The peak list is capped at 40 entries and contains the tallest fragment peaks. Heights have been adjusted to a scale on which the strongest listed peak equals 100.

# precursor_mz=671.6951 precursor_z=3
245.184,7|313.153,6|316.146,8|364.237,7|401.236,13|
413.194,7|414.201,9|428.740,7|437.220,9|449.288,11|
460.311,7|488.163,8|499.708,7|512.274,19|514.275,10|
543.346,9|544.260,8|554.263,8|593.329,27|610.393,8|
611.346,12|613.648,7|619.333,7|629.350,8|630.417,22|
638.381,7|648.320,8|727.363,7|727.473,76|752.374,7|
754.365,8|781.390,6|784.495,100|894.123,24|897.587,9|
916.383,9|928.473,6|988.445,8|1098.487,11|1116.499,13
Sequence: TVDLTVDGADEIGPGLSLIK
Estimated confidence: 90%
Close rivals: none
Theoretical neutral mass: 2012.0678 Da
Matched intensity: 55%
Cleavages seen: 7 of 19
Annotation:
- 460.31: y4
- 630.42: y6
- 727.47: y7
- 364.24: y7^2
- 784.50: y8
- 897.59: y9
- 449.29: y9^2
- 316.15: b3
- 629.35: b6
- 1116.50: b11
- 512.27: b5-H2O
- 611.35: b6-H2O
- 1098.49: b11-H2O

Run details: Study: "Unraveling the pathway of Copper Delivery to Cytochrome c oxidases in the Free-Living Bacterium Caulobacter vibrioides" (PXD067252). Taxon: Caulobacter vibrioides NA1000. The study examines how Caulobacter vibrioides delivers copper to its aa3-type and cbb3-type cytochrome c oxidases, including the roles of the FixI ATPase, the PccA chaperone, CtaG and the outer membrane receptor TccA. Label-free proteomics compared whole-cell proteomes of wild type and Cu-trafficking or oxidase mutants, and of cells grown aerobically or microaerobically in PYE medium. The sample: strain: NA1000; material: whole cells. The peptides result from digestion with trypsin. The experiment used timsTOF Pro as its mass spectrometer.